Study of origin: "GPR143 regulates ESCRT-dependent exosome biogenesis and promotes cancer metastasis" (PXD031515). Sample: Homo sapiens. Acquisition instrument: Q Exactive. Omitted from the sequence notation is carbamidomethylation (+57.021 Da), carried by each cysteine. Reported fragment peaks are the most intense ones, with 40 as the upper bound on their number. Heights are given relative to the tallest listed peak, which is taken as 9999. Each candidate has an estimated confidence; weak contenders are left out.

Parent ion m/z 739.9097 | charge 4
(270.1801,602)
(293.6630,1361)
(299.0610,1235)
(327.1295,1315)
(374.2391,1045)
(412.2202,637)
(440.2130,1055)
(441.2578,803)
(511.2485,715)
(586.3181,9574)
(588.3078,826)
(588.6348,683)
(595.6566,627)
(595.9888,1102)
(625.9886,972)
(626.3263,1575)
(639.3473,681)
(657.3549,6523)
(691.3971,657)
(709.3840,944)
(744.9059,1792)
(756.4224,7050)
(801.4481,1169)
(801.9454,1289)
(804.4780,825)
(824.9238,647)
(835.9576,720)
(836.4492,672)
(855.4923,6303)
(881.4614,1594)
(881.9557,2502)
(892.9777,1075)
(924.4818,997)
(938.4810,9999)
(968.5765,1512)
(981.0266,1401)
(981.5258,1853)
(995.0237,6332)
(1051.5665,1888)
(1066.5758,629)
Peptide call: IPMVLHLFDTLHALCNLLVVAPDNLK
Match probability: 0.99
Modifications: only the fixed ones; Precursor mass error: +0.6 ppm; Intensity explained: 84%; Organism: Homo sapiens; Order taken from the database: I1-H6, F8-D9, T10-H12, P22-D23, N24-K26
Fragment matches: internal VVA 270.1801; y5++ 293.6630; internal PDN 327.1295; y3 374.2391; internal PDNL 440.2130; internal PMVL 441.2578; y5 586.3181; b16+++ 625.9886; b16+++ 13C 626.3263; y6-H2O 639.3473; y6 657.3549; b6 691.3971; b12++ 709.3840; b13++ 744.9059; y7 756.4224; b14++ 801.4481; b14++ 13C 801.9454; b7 804.4780; y8 855.4923; b15++ 881.4614; b15++ 13C 881.9557; b16++ 938.4810; y9 968.5765; b17++ 995.0237; b18++ 1051.5665; b9 1066.5758